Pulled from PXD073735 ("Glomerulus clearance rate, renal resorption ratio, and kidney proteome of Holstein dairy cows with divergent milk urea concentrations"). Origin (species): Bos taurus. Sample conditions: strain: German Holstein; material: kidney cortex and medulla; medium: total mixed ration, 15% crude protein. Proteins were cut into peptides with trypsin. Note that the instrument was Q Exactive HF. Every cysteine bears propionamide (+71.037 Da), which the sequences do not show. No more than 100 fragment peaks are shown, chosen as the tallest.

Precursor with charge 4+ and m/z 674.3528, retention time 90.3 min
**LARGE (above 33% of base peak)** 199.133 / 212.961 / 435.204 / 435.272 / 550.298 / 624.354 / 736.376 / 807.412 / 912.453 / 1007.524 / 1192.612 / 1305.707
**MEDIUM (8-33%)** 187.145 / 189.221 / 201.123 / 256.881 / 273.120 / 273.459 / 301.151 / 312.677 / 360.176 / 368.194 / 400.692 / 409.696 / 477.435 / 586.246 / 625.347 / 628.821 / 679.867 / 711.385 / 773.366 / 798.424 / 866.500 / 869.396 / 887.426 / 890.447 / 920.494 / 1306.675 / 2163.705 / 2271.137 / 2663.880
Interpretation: QDATSTITSIASNVIGQSLAWDFIR
Match confidence: 0.90
PTMs: none | Elemental formula: C118H188N32O40 | Error: +5.9 ppm | Share of listed intensity explained: 39% | Backbone bonds with an ion: 8 of 24 | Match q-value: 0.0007 | Protein match: Aminopeptidase N (ANPEP, P79098) | Observed mass: 2693.382 Da | Stretches of unproven order: Q1-V14, G16-Q17, F23-R25
Peak annotations: 435.272 -> y3; 550.298 -> y4; 736.376 -> y5; 807.412 -> y6; 920.494 -> y7; 1007.524 -> y8; 1192.612 -> y10; 1305.707 -> y11; 360.176 -> y5-NH3++; 586.246 -> b6-H2O; 273.120 -> internal ASN; 301.151 -> internal SNV